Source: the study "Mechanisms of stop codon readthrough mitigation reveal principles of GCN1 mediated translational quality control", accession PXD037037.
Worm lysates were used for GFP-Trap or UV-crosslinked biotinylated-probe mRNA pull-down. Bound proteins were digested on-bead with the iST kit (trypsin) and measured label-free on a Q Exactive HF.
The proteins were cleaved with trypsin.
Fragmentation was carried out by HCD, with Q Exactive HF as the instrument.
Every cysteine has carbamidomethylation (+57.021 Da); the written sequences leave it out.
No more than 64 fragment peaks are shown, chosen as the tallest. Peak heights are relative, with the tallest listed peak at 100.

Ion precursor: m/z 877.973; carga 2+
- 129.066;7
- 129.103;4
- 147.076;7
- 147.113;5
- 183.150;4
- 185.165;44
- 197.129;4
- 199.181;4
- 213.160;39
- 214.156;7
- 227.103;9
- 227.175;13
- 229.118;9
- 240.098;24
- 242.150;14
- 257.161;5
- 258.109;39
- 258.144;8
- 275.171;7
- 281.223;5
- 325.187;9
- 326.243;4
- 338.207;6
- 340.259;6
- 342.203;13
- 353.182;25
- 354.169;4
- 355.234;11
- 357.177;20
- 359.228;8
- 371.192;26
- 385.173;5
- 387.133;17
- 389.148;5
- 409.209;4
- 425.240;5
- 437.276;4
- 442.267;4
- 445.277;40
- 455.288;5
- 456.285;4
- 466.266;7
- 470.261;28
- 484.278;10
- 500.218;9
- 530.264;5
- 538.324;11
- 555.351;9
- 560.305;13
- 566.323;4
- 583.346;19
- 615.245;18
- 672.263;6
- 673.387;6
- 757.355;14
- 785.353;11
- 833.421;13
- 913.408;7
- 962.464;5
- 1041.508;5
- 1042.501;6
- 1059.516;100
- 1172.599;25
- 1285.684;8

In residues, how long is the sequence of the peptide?
Residue count: 15.

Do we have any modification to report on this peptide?
No reportable modification.

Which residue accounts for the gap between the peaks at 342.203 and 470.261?
Gap of 128.058 observed, consistent with residue mass 128.059 for glutamine (Q).

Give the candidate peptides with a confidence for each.
LVEQLLPECLDGLQK (confidence 99%)

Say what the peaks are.
129.10  y1-H2O
147.11  y1
185.17  a2
199.18  int LL-CO
213.16  b2
214.16  int QL-CO
227.10  int PE
227.18  int LL
229.12  int VE
240.10  int EQ-H2O
242.15  int QL
257.16  y2-H2O
258.11  int EQ
258.14  y2-NH3
275.17  y2
342.20  b3
353.18  int EQL-H2O
355.23  int QLL
357.18  int VEQ
371.19  int EQL
387.13  int PEC
389.15  int CLD
442.27  a4
445.28  y4
470.26  b4
484.28  int EQLL
500.22  int LPEC
530.26  y9^2
555.35  a5
560.31  y5
566.32  b5-NH3
583.35  b5
615.25  int PECLD
672.26  int PECLDG
673.39  y6
833.42  y7
962.46  y8
1041.51  y9-H2O
1059.52  y9
1172.60  y10
1285.68  y11